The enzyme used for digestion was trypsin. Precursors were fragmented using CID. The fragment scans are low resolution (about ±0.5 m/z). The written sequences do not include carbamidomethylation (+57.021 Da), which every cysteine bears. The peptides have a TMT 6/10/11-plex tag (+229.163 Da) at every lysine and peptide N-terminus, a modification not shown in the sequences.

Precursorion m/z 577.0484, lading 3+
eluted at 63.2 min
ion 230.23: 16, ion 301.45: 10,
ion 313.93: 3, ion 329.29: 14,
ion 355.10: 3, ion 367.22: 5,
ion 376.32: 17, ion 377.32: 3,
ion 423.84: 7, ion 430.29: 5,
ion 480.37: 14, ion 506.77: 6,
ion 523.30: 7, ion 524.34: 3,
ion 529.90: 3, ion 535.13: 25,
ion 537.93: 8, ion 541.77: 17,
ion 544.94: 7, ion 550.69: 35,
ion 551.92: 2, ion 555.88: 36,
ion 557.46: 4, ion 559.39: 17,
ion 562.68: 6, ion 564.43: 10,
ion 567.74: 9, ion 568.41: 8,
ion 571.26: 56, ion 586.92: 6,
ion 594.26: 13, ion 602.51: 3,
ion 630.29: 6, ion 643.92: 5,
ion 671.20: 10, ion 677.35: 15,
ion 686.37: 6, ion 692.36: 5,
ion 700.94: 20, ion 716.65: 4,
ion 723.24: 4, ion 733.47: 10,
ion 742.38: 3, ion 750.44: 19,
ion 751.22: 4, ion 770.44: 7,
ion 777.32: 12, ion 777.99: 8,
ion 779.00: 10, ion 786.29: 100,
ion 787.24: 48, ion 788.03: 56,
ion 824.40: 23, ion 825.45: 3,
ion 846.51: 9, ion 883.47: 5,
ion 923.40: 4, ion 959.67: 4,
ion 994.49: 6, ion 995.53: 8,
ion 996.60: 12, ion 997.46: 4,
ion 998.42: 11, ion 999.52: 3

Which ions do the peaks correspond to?
329.29 is b1, 376.32 is y1, 377.32 is y1 isotope, 480.37 is y4 2+, 529.90 is y5 2+, 557.46 is b3, 571.26 is p-H2O 3+, 586.92 is y6 2+, 643.92 is y7 2+, 671.20 is b4, 677.35 is b8 2+, 700.94 is y8 2+, 733.47 is y2, 770.44 is b5, 846.51 is y3, 883.47 is b6, 959.67 is y4, 996.60 is b7, 997.46 is b7 isotope

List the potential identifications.
* VNNNVLIKK: 99%

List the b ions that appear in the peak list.
b1, b3, b4, b5, b6, b7 and b8.